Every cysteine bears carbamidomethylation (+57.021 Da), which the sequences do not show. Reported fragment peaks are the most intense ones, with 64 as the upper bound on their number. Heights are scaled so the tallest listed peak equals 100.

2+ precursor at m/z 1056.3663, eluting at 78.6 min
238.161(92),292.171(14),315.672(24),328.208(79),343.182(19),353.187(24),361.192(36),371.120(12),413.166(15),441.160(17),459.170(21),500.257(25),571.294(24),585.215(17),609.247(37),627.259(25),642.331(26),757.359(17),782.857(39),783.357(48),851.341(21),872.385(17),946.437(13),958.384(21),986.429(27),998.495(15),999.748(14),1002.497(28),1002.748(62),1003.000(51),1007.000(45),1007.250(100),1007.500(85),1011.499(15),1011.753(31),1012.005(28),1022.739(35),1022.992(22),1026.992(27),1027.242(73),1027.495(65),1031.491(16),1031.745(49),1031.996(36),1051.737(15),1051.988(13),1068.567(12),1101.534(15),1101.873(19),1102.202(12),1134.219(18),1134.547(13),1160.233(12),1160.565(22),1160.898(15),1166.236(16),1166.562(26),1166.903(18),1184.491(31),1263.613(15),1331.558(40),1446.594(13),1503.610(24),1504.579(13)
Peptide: VDS[Phospho]EGDFS[Phospho]ENDDAAGDFR[Label:13C(6)] (prob. 0.99)
Mods: phosphorylation on S3, phosphorylation on S8 and a heavy SILAC label on R18
Chemical formula: C73[13C]6H114N22O42P2
Monoisotopic mass: 2110.7137 Da
Explained intensity: 19%
Bond coverage: 7 of 17
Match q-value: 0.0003
Protein match: A-kinase anchor protein 8 (AKAP8, O43823)
Residues: 321-338
Ion assignments: 328.21: y2, 413.17: b4-H3PO4, 500.26: y4, 571.29: y5, 585.22: b6-H3PO4, 642.33: y6, 757.36: y7, 872.39: y8, 986.43: y9, 1184.49: y11-H3PO4, 1331.56: y12-H3PO4, 1446.59: y13-H3PO4, 1503.61: y14-H3PO4

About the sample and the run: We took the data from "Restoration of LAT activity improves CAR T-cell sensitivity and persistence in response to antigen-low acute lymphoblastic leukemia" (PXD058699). Source organism: Homo sapiens. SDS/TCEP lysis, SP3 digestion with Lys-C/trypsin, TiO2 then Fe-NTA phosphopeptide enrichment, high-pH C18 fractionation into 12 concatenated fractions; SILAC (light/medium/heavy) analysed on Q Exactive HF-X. Conditions of this sample: strain: Jurkat (CD22BBz CAR clone) co-incubated with NALM6; material: cells; time: 15 min co-incubation; extract: phosphopeptides (TiO2 and Fe-NTA enrichment); fraction: high pH fraction 5. Proteins were proteolysed with trypsin. MS/MS on Q Exactive HF-X, fragmentation by HCD.